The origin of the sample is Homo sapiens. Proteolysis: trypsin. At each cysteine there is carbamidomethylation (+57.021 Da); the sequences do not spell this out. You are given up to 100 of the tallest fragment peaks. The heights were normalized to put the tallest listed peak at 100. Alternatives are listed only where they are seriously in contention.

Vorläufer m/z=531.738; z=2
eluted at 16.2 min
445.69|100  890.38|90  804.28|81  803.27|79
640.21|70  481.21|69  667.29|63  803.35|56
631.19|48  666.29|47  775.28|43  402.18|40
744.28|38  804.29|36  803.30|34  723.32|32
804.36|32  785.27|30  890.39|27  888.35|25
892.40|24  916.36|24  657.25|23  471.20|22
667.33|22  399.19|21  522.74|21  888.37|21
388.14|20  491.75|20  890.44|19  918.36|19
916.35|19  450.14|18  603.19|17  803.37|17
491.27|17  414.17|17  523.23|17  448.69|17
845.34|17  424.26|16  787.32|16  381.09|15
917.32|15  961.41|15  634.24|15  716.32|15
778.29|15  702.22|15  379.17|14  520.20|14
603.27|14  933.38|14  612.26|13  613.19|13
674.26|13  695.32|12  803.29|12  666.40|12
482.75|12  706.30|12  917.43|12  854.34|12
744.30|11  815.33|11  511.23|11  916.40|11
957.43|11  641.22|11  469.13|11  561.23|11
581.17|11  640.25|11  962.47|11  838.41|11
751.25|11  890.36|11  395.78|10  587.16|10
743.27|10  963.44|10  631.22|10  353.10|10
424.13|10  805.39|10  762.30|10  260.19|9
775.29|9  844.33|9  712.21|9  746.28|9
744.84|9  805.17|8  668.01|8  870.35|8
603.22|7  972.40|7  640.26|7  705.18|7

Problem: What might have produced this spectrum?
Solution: TASHY(ph)YIK 98%

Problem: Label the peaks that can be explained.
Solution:
| m/z | ion |
|---|---|
| 260.19 | y2 |
| 666.29 | y4 |
| 803.35 | y5 |
| 402.18 | y5(2+) |
| 890.38 | y6 |
| 445.69 | y6(2+) |
| 961.41 | y7 |
| 481.21 | y7(2+) |
| 640.21 | b5 |
| 803.27 | b6 |
| 916.36 | b7 |
| 379.17 | b4-18 |
| 785.27 | b6-18 |
| 775.28 | a6 |
| 482.75 | p-98(2+) |
| 522.74 | p-18(2+) |
| 523.23 | p-17(2+) |
| 631.19 | int. SHY(ph)Y |

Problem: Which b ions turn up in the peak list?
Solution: b5, b6 and b7.

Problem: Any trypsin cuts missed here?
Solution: No missed cleavages.

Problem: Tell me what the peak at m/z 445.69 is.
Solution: Ion y6(2+) is the peak at m/z 445.69: the last 6 residues (SHYYIK), charge 2+.

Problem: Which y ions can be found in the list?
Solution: y2, y4, y5, y6 and y7.